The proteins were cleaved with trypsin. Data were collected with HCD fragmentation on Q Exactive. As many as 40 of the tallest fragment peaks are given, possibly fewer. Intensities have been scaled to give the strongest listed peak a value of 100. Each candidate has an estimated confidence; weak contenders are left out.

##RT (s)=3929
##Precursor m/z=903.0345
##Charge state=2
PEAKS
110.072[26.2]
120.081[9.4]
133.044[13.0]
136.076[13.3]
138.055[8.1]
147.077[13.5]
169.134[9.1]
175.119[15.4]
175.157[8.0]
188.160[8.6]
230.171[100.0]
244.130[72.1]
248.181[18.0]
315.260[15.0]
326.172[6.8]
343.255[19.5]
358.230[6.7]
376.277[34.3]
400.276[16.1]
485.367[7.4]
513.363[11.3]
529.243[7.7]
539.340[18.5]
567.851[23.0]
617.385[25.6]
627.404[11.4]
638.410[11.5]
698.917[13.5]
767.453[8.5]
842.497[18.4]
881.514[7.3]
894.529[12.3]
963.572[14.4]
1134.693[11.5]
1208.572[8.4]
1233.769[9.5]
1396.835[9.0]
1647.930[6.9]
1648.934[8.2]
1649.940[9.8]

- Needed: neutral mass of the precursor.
  1804.054 Da; that is (m/z − 1.00728) times 2.

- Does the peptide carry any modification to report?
  Yes. What should be reported: a TMT 6/10/11-plex tag on the N-terminus and a TMT 6/10/11-plex tag on K12.

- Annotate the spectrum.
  {"y(1) +K(tmt)": 376.277, "y(2) +Y": 539.340, "y(3) +V": 638.410, "y(4) +E": 767.453, "y(6) +PV": 963.572, "b(1) +(tmt)-L": 343.255, "b(2) +G": 400.276, "b(3) +L": 513.363, "b(4) +N": 627.404, "b(6) +TN": 842.497, "a(1)": 315.260, "a(3)": 485.367, "p-NH3²⁺": 894.529, "int PVE": 326.172, "Imm-Y": 136.076, "tag ion": 230.171}

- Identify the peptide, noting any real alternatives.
  #1 (tmt)-LGLNTNPVEVYK(tmt) 99%

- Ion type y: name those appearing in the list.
  y1, y2, y3, y4 and y6.

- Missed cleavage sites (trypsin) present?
  No.

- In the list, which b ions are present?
  b1, b2, b3, b4 and b6.